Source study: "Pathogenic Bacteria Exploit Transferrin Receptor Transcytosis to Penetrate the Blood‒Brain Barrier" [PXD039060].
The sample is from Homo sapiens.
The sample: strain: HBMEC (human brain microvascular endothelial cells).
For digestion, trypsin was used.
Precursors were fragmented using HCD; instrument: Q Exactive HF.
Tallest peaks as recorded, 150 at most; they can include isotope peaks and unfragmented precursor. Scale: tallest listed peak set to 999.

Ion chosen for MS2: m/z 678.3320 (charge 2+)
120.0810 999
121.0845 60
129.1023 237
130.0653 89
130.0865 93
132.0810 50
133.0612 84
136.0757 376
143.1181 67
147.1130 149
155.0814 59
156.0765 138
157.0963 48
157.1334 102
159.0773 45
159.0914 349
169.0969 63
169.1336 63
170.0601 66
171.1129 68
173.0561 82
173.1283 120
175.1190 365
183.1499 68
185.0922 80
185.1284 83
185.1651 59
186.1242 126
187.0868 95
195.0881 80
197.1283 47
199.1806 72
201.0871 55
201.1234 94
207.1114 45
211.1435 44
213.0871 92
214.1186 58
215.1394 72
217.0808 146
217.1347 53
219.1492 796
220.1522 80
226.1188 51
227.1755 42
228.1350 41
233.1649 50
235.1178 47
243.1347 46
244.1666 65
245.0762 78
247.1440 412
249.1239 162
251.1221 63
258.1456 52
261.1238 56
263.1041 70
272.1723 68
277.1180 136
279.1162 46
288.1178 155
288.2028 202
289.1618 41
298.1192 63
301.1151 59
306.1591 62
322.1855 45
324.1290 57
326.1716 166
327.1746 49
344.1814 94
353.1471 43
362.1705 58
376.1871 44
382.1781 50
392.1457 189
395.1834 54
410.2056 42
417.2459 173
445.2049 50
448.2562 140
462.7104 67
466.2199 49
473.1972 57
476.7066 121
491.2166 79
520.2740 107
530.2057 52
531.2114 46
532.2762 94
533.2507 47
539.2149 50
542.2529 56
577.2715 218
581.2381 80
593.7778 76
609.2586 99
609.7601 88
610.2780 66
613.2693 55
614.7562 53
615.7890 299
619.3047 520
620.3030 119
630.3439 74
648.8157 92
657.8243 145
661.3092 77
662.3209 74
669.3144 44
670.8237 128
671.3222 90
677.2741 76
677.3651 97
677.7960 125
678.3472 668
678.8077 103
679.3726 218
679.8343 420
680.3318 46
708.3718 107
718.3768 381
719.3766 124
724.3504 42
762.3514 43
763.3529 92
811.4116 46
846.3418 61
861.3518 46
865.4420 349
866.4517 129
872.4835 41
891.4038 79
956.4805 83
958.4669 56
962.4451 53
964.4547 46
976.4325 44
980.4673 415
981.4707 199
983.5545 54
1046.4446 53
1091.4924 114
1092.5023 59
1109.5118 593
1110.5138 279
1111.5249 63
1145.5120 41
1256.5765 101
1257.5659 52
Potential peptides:
  VFEDFVSDELR (high, 99%)
Molecular formula: C61H90N14O21
Calculated mass: 1354.6405 Da
Intensity explained: 43%
Bonds covered: 10 of 10
Taxon: Homo sapiens
Observed mass: 1354.649 Da
Peaks accounted for: F immonium = 120.08 | a_2 = 219.15 | y_9 = 1109.51 | y_5 = 619.30 | y_8 = 980.47 | b_2 = 247.14 | y_6 = 718.38 | y_1 = 175.12 | y_7 = 865.44 | y_9 isotope = 1110.51 | y_2 = 288.20 | y_8 isotope = 981.47 | int(FED) = 392.15 | y_3 = 417.25 | int(FE-CO) = 249.12 | int(ED-CO) = 217.08 | int(FE) = 277.12 | y_7 isotope = 866.45 | y_6 isotope = 719.38 | y_5 isotope = 620.30 | y_9-H2O = 1091.49 | y_10 = 1256.58 | y_4 = 532.28 | a_2 isotope = 220.15 | b_4 = 491.22 | int(ED) = 245.08 | int(EL-CO) = 215.14 | int(DF) = 263.10 | y_9 2nd isotope = 1111.52 | F immonium isotope = 121.08 | y_9-H2O isotope = 1092.50 | int(DFV) = 362.17 | int(FEDF) = 539.21 | int(EL) = 243.13 | b_3 = 376.19